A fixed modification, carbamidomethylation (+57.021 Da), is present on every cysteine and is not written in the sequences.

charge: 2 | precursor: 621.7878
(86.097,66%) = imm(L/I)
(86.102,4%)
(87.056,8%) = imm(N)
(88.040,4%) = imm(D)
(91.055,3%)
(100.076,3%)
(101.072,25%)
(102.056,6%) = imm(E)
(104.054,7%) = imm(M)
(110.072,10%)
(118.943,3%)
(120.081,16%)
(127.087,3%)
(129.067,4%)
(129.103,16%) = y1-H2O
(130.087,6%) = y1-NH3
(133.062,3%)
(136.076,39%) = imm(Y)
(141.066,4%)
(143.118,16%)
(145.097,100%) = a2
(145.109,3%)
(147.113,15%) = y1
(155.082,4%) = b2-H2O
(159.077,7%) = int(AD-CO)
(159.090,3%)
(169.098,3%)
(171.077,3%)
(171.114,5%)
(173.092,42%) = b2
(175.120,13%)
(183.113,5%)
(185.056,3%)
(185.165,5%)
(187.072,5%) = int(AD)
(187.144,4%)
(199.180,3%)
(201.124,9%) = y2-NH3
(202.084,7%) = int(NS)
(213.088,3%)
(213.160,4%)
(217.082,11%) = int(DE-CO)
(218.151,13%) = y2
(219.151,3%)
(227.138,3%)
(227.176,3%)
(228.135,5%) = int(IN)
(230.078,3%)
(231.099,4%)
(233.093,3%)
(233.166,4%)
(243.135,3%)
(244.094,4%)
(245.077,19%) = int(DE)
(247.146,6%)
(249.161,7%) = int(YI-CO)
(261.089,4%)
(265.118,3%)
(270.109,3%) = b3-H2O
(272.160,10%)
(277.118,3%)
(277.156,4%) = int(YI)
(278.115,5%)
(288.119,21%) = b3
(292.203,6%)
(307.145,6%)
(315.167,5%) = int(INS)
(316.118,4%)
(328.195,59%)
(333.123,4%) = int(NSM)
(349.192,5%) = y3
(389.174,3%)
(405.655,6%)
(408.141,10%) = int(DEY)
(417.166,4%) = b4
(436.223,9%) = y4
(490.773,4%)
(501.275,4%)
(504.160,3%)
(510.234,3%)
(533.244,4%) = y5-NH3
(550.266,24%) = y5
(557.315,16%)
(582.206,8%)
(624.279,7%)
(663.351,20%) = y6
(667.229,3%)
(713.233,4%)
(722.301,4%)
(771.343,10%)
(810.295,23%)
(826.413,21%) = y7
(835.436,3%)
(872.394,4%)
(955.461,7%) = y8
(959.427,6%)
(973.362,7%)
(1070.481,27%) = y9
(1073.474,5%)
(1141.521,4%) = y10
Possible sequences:
* TADEYINSMAK	very high, 99%
PTMs: none
Elemental formula: C52H83N13O20S
Error: +1.0 ppm
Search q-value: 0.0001
Order not shown by the fragments: none

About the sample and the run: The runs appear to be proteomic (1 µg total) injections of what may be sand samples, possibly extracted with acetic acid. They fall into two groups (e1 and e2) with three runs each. Enzyme: trypsin. Fragment ions were generated by HCD.